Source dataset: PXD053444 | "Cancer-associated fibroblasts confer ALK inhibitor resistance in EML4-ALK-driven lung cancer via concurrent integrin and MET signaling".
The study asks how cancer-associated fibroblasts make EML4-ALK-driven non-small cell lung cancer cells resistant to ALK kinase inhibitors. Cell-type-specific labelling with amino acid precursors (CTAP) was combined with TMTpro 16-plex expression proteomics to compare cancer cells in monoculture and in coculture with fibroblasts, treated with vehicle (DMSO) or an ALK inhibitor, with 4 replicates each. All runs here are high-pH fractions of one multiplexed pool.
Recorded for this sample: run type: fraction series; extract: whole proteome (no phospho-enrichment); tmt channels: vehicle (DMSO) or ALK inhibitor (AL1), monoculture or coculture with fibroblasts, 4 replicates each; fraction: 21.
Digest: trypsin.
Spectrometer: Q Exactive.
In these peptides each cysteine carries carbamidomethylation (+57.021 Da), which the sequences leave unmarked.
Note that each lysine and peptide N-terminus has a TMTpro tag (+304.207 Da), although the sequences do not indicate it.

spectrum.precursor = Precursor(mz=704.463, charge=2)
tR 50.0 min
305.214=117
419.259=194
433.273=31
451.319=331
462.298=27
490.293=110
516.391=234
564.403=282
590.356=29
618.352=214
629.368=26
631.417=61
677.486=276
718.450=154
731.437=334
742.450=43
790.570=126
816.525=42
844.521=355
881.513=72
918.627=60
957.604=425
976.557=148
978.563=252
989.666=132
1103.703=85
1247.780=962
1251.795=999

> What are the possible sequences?
- NAQIILK, confident, 99%

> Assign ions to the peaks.
451.319 y(1); 564.403 y(2); 677.486 y(3); 790.570 y(4); 918.627 y(5); 989.666 y(6); 419.259 b(1); 490.293 b(2); 618.352 b(3); 731.437 b(4); 844.521 b(5); 957.604 b(6); 462.298 a(2); 590.356 a(3); 816.525 a(5); 305.214 tag ion

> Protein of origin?
Integrin alpha-2 (ITGA2, P17301), residues 672 to 678.

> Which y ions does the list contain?
y1, y2, y3, y4, y5 and y6.

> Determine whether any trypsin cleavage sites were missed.
It has none.